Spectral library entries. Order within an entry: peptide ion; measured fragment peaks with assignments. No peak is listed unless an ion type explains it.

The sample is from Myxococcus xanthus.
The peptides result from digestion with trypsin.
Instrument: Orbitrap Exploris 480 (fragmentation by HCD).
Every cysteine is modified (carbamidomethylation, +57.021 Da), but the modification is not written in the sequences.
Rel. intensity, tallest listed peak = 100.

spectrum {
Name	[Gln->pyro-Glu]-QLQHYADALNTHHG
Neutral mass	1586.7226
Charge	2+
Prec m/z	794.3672
350.154 = 34 [y3+]
451.200 = 16 [y4+]
462.245 = 57 [a4+]
490.242 = 100 [b4+]
547.244 = 15 [y5-H2O+]
618.283 = 54 [y11++]
625.306 = 44 [a5+]
653.305 = 76 [b5+]
673.799 = 15 [y12-NH3++]
678.326 = 26 [y6+]
679.319 = 18 [b12-H2O++]
682.321 = 17 [y12++]
688.319 = 19 [b12++]
724.346 = 43 [b6+]
749.369 = 54 [y7+]
756.848 = 44 [b13++]
785.371 = 66 [parent-H2O++]
785.859 = 83 [parent-NH3++]
839.365 = 57 [b7+]
864.391 = 47 [y8+]
910.411 = 41 [b8+]
935.432 = 90 [y9+]
1023.487 = 48 [b9+]
1098.491 = 87 [y10+]
1137.523 = 22 [b10+]
1220.552 = 22 [b11-H2O+]
1235.558 = 25 [y11+]
1238.570 = 34 [b11+]
1347.640 = 18 [a12+]
1375.623 = 46 [b12+]
}
Reliability: 99%

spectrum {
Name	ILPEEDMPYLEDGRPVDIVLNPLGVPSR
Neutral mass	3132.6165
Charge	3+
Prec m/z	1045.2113
356.146 = 17 [internal-PEE]
359.205 = 6 [y3+]
363.219 = 3 [y7++]
471.171 = 30 [internal-PEED]
515.292 = 5 [y5+]
697.347 = 3 [b6+]
725.430 = 19 [y7+]
839.475 = 12 [y8+]
844.992 = 22 [y16++]
902.516 = 12 [y17++]
958.498 = 3 [y18-NH3++]
967.034 = 11 [y18++]
969.828 = 100 [y26+++]
1007.522 = 6 [y27+++]
1023.579 = 5 [y19++]
1105.109 = 5 [y20++]
1105.601 = 8 [y20++ M+1]
1145.124 = 4 [y21-NH3++]
1153.633 = 95 [y21++]
1164.699 = 7 [y11+]
1219.158 = 20 [y22++]
1276.657 = 22 [y23++]
1279.717 = 4 [y12+]
1332.674 = 4 [y24-NH3++]
1341.197 = 22 [y24++]
1405.711 = 12 [y25++]
1445.743 = 3 [y26-NH3++]
1454.240 = 50 [y26++]
1475.875 = 4 [y14+]
}
Reliability: 99%

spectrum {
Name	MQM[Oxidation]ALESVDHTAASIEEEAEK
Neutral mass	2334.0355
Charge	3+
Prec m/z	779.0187
258.143 = 8 [y2-H2O+]
260.107 = 100 [b2+]
276.156 = 11 [y2+]
343.144 = 9 [b3-CH4SO+]
347.193 = 18 [y3+]
407.141 = 33 [b3+]
476.236 = 12 [y4+]
478.177 = 17 [b4+]
563.266 = 8 [a5+]
591.256 = 8 [b5+]
605.277 = 13 [y5+]
657.811 = 13 [y12++]
715.323 = 11 [y13++]
734.323 = 17 [y6+]
757.683 = 11 [parent-CH4SO+++]
773.340 = 10 [parent-NH3+++]
808.374 = 30 [y15++]
847.404 = 11 [y7+]
863.890 = 22 [y16-H2O++]
872.897 = 44 [y16++]
920.426 = 10 [y17-H2O++]
929.439 = 45 [y17++]
934.437 = 27 [y8+]
955.952 = 12 [y18-H2O++]
964.957 = 72 [y18++]
1005.471 = 33 [y9+]
1006.476 = 54 [y19-CH4SO++]
1029.470 = 15 [y19-H2O++]
1038.479 = 95 [y19++]
1076.514 = 36 [y10+]
1094.974 = 8 [b20++]
1177.560 = 32 [y11+]
1429.657 = 12 [y13+]
}
Reliability: 99%